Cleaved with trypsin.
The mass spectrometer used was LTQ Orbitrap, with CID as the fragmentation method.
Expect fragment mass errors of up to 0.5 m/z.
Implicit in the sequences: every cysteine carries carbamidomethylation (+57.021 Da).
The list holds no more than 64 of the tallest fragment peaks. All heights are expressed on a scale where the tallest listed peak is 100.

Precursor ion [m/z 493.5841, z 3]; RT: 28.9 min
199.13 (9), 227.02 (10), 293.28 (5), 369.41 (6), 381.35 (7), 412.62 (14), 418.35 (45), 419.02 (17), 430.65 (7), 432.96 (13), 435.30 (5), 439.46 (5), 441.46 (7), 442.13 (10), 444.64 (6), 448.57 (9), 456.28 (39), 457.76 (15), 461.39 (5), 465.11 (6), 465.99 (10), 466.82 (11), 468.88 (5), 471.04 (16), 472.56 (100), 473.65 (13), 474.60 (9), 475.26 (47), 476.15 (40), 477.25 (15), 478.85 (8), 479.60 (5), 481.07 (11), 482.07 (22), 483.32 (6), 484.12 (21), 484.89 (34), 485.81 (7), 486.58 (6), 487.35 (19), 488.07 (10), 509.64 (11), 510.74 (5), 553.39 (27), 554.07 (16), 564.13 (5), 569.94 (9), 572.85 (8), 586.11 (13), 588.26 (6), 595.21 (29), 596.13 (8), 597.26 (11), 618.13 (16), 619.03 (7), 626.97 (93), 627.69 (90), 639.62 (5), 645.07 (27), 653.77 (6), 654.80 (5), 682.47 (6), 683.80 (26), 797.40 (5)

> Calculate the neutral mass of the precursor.
1477.730 Da; that is (m/z − 1.00728) times 3.

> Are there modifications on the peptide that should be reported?
Affirmative: oxidation on M3.

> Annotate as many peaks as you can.
m/z 199.13: a2
m/z 227.02: b2
m/z 418.35: y10^3
m/z 441.46: y7^2
m/z 456.28: y11^3
m/z 461.39: b4
m/z 509.64: y8^2
m/z 553.39: y9^2
m/z 572.85: b10^2
m/z 626.97: y10^2
m/z 682.47: y5
m/z 683.80: y11^2
m/z 797.40: b7

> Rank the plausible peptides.
IIM(ox)SHQAPHLCR (high, 99%)